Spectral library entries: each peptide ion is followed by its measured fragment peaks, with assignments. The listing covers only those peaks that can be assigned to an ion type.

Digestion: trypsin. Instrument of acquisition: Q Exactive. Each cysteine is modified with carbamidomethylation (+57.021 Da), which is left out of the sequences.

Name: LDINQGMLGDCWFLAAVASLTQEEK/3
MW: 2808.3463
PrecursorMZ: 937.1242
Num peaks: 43
201.124 76 a2
228.134 59 int IN
229.118 60 b2
230.114 64 int TQ
233.165 44 int FL-CO
242.150 64 int AAV
243.109 59 int NQ
256.165 62 int LAA
258.145 55 y2-H2O
261.160 146 int FL
276.156 86 y2
300.130 51 int NQG
333.086 77 int GDC
347.117 65 int CW
359.156 87 int TQE
387.188 192 y3-H2O
405.198 67 y3
471.221 45 int DINQ
515.245 153 y4-H2O
516.230 166 y4-NH3
533.256 232 y4
584.304 187 b5
607.269 55 int CWFL
624.298 60 b6-NH3
634.304 545 y5
641.326 44 b6
747.388 242 y6
755.337 89 b7-NH3
772.365 227 b7
816.406 57 y7-H2O
834.421 641 y7
868.422 71 b8-NH3
885.448 164 b8
887.444 147 y8-H2O
905.458 999 y8
986.517 56 y9-H2O
1004.526 498 y9
1075.562 500 y10
1146.600 437 y11
1217.526 192 b11
1259.683 162 y12
1403.609 78 b12
1550.671 63 b13
Match probability: 99%

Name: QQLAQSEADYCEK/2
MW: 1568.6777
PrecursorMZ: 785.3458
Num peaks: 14
129.102 953 y1-H2O
130.087 318 y1-NH3
136.076 445 imm. Y
147.113 308 y1
239.114 391 b2-H2O
240.098 552 b2-NH3
257.124 809 b2
352.198 278 b3-H2O
353.182 999 b3-NH3
436.186 371 y3
599.250 429 y4
714.277 363 y5
1001.392 829 y8
1200.479 325 y10
Match probability: 99%

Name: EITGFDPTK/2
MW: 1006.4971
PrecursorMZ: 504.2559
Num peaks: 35
70.066 95 imm. P
74.061 418 imm. T
84.045 99 imm. E-H2O
84.082 78 imm. K-NH3
86.097 462 imm. L/I
102.056 125 a1
120.081 189 imm. F
129.102 122 y1-H2O
130.086 97 y1-NH3
131.082 81 int TG-CO
141.066 44 int TG-H2O
147.113 236 y1
159.077 124 int TG
171.113 42 int PT-CO
181.097 13 int PT-H2O
199.108 88 int PT
213.087 15 int DP
215.139 999 a2
225.123 123 b2-H2O
230.150 45 y2-H2O
243.134 107 b2
248.161 90 y2
263.102 13 int FD
320.124 41 int GFD
326.171 119 b3-H2O
327.202 85 y3-H2O
345.213 799 y3
383.193 45 y7^2
421.171 76 int TGFD
442.230 31 y4-H2O
460.240 160 y4
607.309 127 y5
664.330 367 y6
747.368 14 y7-H2O
765.378 431 y7
Match probability: 99%

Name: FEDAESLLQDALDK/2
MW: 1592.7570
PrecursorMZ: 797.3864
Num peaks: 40
120.081 999 imm. F
129.102 176 y1-H2O
130.086 90 y1-NH3
147.113 162 y1
157.134 30 int AL-CO
159.077 55 int DA-CO
173.128 16 int SL-CO
183.113 28 int SL-H2O
185.129 30 int AL
187.072 97 int DA
201.087 58 int AE
201.123 71 int SL
227.066 22 int ED-H2O
229.118 18 int LD
242.150 17 int LQ
245.077 59 int ED
249.123 449 a2
259.108 15 b2-H2O
262.140 114 y2
277.118 189 b2
298.104 21 int EDA-H2O
316.114 32 int EDA
357.177 15 int LQD
374.134 14 b3-H2O
375.224 34 y3
392.145 196 b3
428.215 18 int LQDA
435.187 16 a4
446.261 126 y4
463.183 26 b4
561.288 88 y5
672.319 30 y6-NH3
689.349 43 y6
802.431 185 y7
915.513 29 y8
1002.546 206 y9
1131.586 67 y10
1202.624 26 y11
1299.633 18 y12-H2O
1317.656 155 y12
Match probability: 99%